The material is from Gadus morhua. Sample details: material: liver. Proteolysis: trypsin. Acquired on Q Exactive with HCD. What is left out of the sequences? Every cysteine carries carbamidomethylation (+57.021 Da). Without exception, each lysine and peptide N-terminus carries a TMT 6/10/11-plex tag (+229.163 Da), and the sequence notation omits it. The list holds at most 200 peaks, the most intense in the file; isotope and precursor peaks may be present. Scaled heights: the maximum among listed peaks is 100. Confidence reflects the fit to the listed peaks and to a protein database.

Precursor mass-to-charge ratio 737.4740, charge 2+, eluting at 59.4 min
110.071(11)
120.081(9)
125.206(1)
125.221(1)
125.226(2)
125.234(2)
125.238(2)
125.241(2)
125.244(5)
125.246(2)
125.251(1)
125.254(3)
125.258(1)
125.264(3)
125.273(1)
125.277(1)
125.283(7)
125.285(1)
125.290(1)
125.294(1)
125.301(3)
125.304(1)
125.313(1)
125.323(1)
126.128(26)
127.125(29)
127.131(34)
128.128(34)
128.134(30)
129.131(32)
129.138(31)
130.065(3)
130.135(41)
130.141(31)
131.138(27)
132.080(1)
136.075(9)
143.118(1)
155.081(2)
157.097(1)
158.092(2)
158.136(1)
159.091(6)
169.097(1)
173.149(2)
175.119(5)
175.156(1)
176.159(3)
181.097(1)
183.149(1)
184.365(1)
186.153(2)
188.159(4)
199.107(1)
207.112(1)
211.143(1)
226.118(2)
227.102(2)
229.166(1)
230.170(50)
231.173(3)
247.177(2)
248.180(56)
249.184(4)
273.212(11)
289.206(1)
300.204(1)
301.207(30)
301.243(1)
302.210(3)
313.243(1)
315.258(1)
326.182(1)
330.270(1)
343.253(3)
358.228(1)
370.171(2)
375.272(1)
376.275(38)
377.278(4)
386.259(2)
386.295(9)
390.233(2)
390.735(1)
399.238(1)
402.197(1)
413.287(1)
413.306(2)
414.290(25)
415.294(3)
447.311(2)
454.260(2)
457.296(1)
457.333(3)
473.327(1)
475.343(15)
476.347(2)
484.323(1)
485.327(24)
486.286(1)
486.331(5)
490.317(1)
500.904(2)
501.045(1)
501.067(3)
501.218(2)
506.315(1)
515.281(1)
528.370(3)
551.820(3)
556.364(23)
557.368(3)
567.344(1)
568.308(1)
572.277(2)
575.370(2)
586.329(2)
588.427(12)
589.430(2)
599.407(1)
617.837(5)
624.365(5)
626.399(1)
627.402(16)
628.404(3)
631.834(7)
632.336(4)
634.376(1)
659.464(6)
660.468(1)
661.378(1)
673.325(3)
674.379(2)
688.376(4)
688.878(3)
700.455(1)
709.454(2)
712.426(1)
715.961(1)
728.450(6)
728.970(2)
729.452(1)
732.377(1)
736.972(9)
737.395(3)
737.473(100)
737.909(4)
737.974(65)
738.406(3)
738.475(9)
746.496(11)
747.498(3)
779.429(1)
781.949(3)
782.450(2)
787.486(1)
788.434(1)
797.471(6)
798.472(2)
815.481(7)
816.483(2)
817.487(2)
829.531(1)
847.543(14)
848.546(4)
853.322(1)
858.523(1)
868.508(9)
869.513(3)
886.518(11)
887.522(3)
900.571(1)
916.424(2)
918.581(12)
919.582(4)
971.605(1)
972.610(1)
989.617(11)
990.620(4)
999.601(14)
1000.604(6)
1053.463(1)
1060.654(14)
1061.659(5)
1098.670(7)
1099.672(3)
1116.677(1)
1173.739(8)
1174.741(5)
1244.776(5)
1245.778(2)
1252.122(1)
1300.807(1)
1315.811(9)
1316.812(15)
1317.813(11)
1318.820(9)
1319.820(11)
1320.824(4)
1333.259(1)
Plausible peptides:
  AIAAATSALVK (confidence 0.99)
Mods: only the fixed ones
Elemental formula: C61[13C]8H122N14[15N]2O18
Theoretical neutral mass: 1472.9332 Da
Precursor mass error: +0.2 ppm
Bond coverage: 10 of 10
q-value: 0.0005
Order taken from the database: none
Fragment ions:
  126.128 tag reporter
  127.125 tag reporter
  127.131 tag reporter
  128.128 tag reporter
  128.134 tag reporter
  129.131 tag reporter
  129.138 tag reporter
  130.135 tag reporter
  130.141 tag reporter
  131.138 tag reporter
  230.170 cleaved tag
  231.173 cleaved tag 13C
  273.212 a1
  301.207 b1
  302.210 b1 13C
  376.275 y1
  377.278 y1 13C
  386.295 a2
  414.290 b2
  415.294 b2 13C
  457.333 a3
  475.343 y2
  476.347 y2 13C
  485.327 b3
  486.331 b3 13C
  528.370 a4
  556.364 b4
  557.368 b4 13C
  588.427 y3
  589.430 y3 13C
  599.407 a5
  627.402 b5
  628.404 b5 13C
  659.464 y4
  660.468 y4 13C
  700.455 a6
  728.450 b6
  729.452 b6 13C
  737.473 precursor++
  737.974 precursor++ 13C
  738.475 precursor++ 13C2
  746.496 y5
  747.498 y5 13C
  787.486 a7
  797.471 b7-H2O
  798.472 b7-H2O 13C
  815.481 b7
  816.483 b7 13C
  817.487 b7 13C2
  829.531 y6-H2O
  847.543 y6
  848.546 y6 13C
  858.523 a8
  868.508 b8-H2O
  869.513 b8-H2O 13C
  886.518 b8
  887.522 b8 13C
  900.571 y7-H2O
  918.581 y7
  919.582 y7 13C
  971.605 y8-H2O
  972.610 y8-H2O 13C
  989.617 y8
  990.620 y8 13C
  999.601 b9
  1000.604 b9 13C
  1060.654 y9
  1061.659 y9 13C
  1098.670 b10
  1099.672 b10 13C
  1173.739 y10
  1174.741 y10 13C